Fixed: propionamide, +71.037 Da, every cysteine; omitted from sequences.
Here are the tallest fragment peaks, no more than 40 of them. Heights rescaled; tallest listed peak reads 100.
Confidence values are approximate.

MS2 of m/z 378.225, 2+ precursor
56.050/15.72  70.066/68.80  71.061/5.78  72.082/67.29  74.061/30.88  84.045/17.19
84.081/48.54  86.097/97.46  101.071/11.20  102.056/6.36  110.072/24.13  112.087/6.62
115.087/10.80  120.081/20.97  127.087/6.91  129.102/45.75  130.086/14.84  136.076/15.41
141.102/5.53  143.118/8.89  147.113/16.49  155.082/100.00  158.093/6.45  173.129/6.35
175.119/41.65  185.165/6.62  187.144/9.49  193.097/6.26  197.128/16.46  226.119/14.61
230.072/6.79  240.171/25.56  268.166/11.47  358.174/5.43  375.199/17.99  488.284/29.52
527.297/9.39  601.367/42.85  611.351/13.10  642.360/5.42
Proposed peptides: {"GPLLAER": 0.90}
Modifications: none
Share of listed intensity explained: 53%
Cleavages seen: 4 of 6
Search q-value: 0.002
Stretches of unproven order: G1-P2, A5-E6
What each peak is:
155.082: b(2)
86.097: imm(L/I)
70.066: imm(P)
601.367: y(5)
175.119: y(1)
488.284: y(4)
240.171: a(3)
375.199: y(3)
84.045: imm(E-H2O)
268.166: b(3)
127.087: a(2)
112.087: imm(R-NH3)
158.093: y(1)-NH3
102.056: imm(E)
358.174: y(3)-NH3

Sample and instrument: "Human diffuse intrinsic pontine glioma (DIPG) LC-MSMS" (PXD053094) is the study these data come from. The sample analysed here came from Homo sapiens. The sample: material: anti-Flag immunoprecipitate from whole-cell lysate; extract: Flag affinity pull-down, SDS-PAGE gel bands. Digestion protease: trypsin. Spectra were acquired by HCD fragmentation; the instrument was Q Exactive HF.